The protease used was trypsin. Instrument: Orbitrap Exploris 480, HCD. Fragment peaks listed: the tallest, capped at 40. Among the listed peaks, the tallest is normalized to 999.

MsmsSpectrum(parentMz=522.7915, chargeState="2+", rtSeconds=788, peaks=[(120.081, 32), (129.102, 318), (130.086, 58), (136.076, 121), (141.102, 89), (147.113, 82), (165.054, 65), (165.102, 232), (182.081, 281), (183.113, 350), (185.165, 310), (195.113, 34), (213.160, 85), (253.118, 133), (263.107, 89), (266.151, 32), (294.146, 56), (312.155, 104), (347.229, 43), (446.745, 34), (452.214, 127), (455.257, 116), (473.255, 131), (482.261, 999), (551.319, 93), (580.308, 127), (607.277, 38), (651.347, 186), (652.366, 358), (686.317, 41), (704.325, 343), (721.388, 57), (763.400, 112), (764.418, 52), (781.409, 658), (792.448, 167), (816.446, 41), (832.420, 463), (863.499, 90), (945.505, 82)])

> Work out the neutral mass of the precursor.
1043.568 Da = 2 × (m/z − 1.00728).

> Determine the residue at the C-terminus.
That is tyrosine (Y).

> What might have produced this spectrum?
VIKPPAGEAY
Confidence: very strong, 99%
Also possible: none

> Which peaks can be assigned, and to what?
136.076 -> Imm-Y; 182.081 -> y(1); 185.165 -> a(2); 213.160 -> b(2); 253.118 -> y(2); 266.151 -> int PPA; 452.214 -> int PPAGE; 473.255 -> y(9)^2; 607.277 -> y(6); 686.317 -> y(7)-H2O; 704.325 -> y(7); 832.420 -> y(8); 863.499 -> b(9); 945.505 -> y(9)

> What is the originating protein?
NADH-quinone oxidoreductase subunit D (nuoD, A0A1M5CFX3, Desulfofundulus australicus), residues 289 to 298; the same sequence is also encoded elsewhere (other genes: 2).

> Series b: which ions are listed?
b2 and b9.

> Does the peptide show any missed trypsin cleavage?
It has none.